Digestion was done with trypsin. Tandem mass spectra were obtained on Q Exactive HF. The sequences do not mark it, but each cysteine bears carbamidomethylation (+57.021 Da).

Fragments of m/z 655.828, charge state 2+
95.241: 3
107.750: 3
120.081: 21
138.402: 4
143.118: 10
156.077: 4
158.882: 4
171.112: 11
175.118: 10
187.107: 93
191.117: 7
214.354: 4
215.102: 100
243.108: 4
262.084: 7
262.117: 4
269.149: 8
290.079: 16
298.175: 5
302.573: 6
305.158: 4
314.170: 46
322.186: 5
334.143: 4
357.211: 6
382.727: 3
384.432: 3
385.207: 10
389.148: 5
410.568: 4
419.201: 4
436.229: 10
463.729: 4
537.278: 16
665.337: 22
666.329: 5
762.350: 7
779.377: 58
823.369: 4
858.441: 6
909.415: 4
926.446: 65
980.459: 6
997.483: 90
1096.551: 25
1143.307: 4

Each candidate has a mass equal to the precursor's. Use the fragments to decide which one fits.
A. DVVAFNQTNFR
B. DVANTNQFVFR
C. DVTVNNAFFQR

A
Count the b and y ions that match: 13 for A, 4 for B and 3 for C.

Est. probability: 0.99
Peak labels: imm. F = 120.081 | int VA-CO = 143.118 | int VA = 171.112 | y1 = 175.118 | a2 = 187.107 | b2 = 215.102 | int NQ = 243.108 | int FN = 262.117 | y2-NH3 = 305.158 | b3 = 314.170 | y2 = 322.186 | a4 = 357.211 | b4 = 385.207 | y3-NH3 = 419.201 | y3 = 436.229 | y7²⁺ = 463.729 | y4 = 537.278 | y5 = 665.337 | y6-NH3 = 762.350 | y6 = 779.377 | y7-NH3 = 909.415 | y7 = 926.446 | y8-NH3 = 980.459 | y8 = 997.483 | y9 = 1096.551